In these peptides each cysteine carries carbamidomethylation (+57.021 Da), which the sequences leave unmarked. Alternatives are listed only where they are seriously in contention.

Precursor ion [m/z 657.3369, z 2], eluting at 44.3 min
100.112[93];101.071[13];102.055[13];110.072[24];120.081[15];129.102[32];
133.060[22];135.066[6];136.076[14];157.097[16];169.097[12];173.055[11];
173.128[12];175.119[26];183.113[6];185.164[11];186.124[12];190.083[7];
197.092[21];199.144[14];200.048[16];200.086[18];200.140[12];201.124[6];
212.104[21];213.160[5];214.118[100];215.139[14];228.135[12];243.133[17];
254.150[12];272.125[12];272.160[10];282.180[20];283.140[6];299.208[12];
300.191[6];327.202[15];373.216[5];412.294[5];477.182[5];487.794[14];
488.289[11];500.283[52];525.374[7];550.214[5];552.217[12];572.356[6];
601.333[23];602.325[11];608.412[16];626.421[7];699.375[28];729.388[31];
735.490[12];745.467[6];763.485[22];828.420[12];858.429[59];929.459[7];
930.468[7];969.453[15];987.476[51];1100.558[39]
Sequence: VNLEEQTPVER, probability 99%
Molecular formula: C55H92N16O21; Bond coverage: 7 of 10; Species: Homo sapiens; Order not shown by the fragments: V1-N2, P8-E10
Fragment annotation: 175.119: y1 +R, 500.283: y4 +PVE, 601.333: y5 +T, 729.388: y6 +Q, 858.429: y7 +E, 987.476: y8 +E, 1100.558: y9 +L, 214.118: b2 +VN, 327.202: b3 +L, 197.092: b2-NH3, 186.124: a2, 299.208: a3, 101.071: immonium Q, 102.055: immonium E

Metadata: Organism of origin: Homo sapiens. Tryptic digestion with 16O/18O water labelling of infected versus LPS-stimulated HUVEC samples (label swap), secretome, Golgi and gel-fractionated preparations; LC-MS/MS on a Q Exactive. Sample details: strain: primary HUVEC; material: umbilical vein endothelial cells; mixed conditions: Rickettsia conorii infected vs LPS stimulated. Enzyme: trypsin. Fragmentation by HCD.